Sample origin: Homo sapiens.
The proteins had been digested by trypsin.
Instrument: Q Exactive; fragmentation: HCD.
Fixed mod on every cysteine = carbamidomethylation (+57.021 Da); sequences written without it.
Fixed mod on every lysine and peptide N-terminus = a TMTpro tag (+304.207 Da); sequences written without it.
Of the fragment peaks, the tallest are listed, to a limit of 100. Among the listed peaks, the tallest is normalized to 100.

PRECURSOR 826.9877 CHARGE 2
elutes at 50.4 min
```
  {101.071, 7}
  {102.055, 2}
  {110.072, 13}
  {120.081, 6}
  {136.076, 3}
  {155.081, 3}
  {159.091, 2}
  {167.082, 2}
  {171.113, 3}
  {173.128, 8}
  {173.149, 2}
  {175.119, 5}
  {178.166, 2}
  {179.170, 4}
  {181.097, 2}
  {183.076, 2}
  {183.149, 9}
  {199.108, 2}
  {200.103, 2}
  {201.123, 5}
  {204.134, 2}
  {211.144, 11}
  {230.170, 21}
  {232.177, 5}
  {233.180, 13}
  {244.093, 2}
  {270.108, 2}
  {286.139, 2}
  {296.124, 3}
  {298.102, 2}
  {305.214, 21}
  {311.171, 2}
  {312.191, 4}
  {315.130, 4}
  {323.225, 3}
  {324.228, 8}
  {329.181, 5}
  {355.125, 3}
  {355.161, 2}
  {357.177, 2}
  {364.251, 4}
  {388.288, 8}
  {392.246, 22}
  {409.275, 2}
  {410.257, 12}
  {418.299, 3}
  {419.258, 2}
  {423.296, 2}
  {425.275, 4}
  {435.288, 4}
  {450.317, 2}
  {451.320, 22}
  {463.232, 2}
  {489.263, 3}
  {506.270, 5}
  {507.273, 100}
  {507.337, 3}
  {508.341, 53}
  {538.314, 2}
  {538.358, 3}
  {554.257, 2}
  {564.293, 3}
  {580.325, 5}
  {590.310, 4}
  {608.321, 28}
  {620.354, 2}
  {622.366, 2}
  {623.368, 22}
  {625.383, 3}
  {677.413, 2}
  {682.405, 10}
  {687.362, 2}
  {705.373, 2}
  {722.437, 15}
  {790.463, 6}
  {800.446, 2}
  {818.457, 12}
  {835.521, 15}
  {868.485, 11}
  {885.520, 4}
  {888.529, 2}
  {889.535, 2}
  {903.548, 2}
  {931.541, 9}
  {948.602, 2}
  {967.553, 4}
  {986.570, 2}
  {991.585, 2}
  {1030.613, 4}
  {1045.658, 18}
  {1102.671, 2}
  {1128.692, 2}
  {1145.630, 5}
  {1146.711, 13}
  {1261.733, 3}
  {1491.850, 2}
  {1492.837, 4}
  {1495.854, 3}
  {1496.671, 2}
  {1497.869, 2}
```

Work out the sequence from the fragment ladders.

The precursor, m/z 826.9877 with charge state 2+, has neutral mass 1651.961 Da.

Beginning at water plus a proton (19.018), read the y ions from the C-terminus:
y1 451.320: +432.302 = K(+304.21)
y2 508.341: +57.021 = G
y3 623.368: +115.027 = D
y4 722.437: +99.069 = V
y5 835.521: +113.084 = L/I
y6 948.602: +113.081 = L/I
y7 1045.658: +97.056 = P
y8 1146.711: +101.053 = T
y9 1261.733: +115.022 = possibly D
End of the y ladder to MH+: 391.24 = S with the terminal +304.21

b series, read from the N-terminus, starting from a proton (1.007):
b1 392.246: +391.239 = S with the terminal +304.21
b2 507.273: +115.027 = possibly D
b3 608.321: +101.048 = T
b4 705.373: +97.052 = P
b5 818.457: +113.084 = L/I
b6 931.541: +113.084 = L/I
b7 1030.613: +99.072 = V
b8 1145.630: +115.017 = D
The gap from the last b ion to the whole peptide (MH+, less water) is 489.33, which corresponds to perhaps G + K(+304.21) (order unknown)

Sequence with mass gaps: S(115.027 Da)TPLLVDGK. Read L as L or I.

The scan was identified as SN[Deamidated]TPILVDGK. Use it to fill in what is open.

- N[Deamidated]: calculated 115.027, observed 115.027
Whole peptide: calculated 1651.964 Da, measured 1651.961.

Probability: 99%
Peak labels: 507.273 b2, 508.341 y2, 608.321 b3, 392.246 b1, 623.368 y3, 451.320 y1, 305.214 whole tag, 1045.658 y7, 835.521 y5, 722.437 y4, 1146.711 y8, 818.457 b5, 211.144 internal PI, 183.149 internal PI-CO, 931.541 b6, 324.228 internal PIL, 790.463 a5, 580.325 a3, 1145.630 b8, 364.251 a1, 312.191 internal TPI, 425.275 internal TPIL, 590.310 b3-H2O, 1030.613 b7, 489.263 b2-H2O, 171.113 internal TP-CO, 1261.733 y9, 687.362 b4-H2O, 903.548 a6, 423.296 internal PILV, 800.446 b5-H2O, 948.602 y6, 181.097 internal TP-H2O, 1128.692 y8-H2O, 622.366 y9-H2O(2+), 199.108 internal TP, 705.373 b4